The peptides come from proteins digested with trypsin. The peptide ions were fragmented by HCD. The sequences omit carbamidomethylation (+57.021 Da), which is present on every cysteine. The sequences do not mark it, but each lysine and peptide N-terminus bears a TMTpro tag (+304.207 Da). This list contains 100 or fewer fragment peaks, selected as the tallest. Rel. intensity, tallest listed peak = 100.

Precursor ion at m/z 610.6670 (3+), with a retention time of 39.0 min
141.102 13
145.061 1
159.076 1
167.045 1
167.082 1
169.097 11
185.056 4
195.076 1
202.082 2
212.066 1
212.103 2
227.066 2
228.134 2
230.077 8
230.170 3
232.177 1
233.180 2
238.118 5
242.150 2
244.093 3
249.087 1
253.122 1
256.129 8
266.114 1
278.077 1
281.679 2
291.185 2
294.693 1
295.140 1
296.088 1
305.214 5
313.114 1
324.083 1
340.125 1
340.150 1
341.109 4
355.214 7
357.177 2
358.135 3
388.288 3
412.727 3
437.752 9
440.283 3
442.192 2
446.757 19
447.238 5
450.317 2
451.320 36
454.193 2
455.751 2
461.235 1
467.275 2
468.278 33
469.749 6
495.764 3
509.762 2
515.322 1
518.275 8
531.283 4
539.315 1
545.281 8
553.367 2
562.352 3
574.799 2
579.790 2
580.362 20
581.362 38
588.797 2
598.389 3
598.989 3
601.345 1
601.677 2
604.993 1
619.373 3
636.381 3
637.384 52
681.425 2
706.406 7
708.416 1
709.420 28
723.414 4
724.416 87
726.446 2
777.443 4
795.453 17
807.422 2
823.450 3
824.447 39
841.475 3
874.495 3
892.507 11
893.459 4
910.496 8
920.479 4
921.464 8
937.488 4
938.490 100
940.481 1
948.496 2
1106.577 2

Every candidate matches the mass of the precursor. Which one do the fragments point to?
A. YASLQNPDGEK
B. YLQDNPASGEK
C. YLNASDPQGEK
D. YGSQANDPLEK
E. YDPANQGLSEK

Candidate B. How many b and y ions match? 5 for A, 13 for B, 5 for C, 3 for D and 3 for E.

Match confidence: 99%
Fragment annotation: {"int PA-CO": 141.10, "int SG": 145.06, "int AS": 159.08, "int PA": 169.10, "int DN-CO": 202.08, "int NP": 212.10, "int DN": 230.08, "int PAS-H2O": 238.12, "int LQ": 242.15, "int QD": 244.09, "int PAS": 256.13, "y2-H2O++": 281.68, "whole tag": 305.21, "int LQD": 357.18, "int QDN": 358.14, "y6-H2O++": 437.75, "a1": 440.28, "int PASGE": 442.19, "y6++": 446.76, "y1": 451.32, "b1": 468.28, "a2": 553.37, "y2-H2O": 562.35, "y2": 580.36, "b2": 581.36, "p-NH3+++": 604.99, "y3-H2O": 619.37, "y3": 637.38, "a3": 681.43, "y4-H2O": 706.41, "b3": 709.42, "y4": 724.42, "y5-H2O": 777.44, "y5": 795.45, "b4-NH3": 807.42, "b4": 824.45, "y6-H2O": 874.50, "y6": 892.51, "a5": 910.50, "b5-H2O": 920.48, "b5-NH3": 921.46, "b5": 938.49, "b7": 1106.58}